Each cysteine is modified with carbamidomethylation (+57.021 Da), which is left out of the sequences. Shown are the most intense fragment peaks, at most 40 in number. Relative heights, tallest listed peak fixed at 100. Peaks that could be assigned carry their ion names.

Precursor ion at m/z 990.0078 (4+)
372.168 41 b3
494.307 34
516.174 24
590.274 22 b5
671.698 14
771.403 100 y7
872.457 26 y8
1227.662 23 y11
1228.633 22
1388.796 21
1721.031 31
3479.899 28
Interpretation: FSHAFAVDAPIDRVWAFYTDIGHLEIITPPEMGLK
Est. probability: 60%
Neutral mass: 3956.002 Da

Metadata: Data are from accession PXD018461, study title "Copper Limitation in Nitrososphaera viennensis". Material from Nitrososphaera viennensis EN76 was analysed. Conditions of this sample: strain: EN76; material: cells; treatment: copper limitation (TETA chelator); time: 13 days; extract: TRIzol protein extract. Proteins were digested with trypsin. Note that the instrument was Q Exactive Plus. Fragments with a clear isotope pattern were recalculated as singly charged ions.